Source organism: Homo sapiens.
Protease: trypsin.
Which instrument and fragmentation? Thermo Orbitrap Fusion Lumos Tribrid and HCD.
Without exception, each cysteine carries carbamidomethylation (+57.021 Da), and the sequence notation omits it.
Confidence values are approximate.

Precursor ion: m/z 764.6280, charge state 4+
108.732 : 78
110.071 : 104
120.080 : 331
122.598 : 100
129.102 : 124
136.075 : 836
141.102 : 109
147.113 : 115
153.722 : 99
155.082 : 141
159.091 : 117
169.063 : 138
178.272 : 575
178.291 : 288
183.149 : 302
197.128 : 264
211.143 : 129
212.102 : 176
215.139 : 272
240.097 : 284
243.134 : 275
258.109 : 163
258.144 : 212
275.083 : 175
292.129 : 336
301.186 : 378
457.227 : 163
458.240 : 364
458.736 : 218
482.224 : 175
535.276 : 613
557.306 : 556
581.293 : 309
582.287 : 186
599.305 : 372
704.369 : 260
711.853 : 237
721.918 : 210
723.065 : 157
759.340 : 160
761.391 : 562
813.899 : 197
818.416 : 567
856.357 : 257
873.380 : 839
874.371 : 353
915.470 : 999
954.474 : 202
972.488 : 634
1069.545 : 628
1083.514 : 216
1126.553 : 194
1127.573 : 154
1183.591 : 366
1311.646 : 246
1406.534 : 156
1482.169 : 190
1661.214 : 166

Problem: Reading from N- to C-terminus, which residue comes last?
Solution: Residue: lysine (K).

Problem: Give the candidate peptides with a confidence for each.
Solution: ELEQVCNPIISGLYQGAGGPGPGGFGAQGPK, 99%

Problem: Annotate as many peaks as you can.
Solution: 147.113: y1 | 301.186: y3 | 557.306: y6 | 704.369: y7 | 761.391: y8 | 818.416: y9 | 915.470: y10 | 458.240: y10++ | 972.488: y11 | 1069.545: y12 | 535.276: y12++ | 1126.553: y13 | 1183.591: y14 | 1311.646: y16 | 243.134: b2 | 599.305: b5 | 759.340: b6 | 873.380: b7 | 1083.514: b9 | 129.102: y1-H2O | 711.853: y17-NH3++ | 482.224: b4-H2O | 581.293: b5-H2O | 856.357: b7-NH3 | 215.139: a2 | 155.082: int. GP | 183.149: int. PI-CO | 211.143: int. PI | 212.102: int. NP | 240.097: int. EQ-H2O | 258.109: int. EQ | 258.144: int. ISG | 275.083: int. CN | 292.129: int. YQ | 120.080: imm(F) | 136.075: imm(Y)

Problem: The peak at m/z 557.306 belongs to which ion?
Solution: m/z 557.306 represents y6, namely the last 6 residues (GAQGPK), charge 1+.

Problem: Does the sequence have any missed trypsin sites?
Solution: No missed sites.

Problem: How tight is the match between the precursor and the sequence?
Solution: Calculated m/z: 764.6290; error: -1.3 ppm.

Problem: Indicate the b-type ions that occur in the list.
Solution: b2, b5, b6, b7 and b9.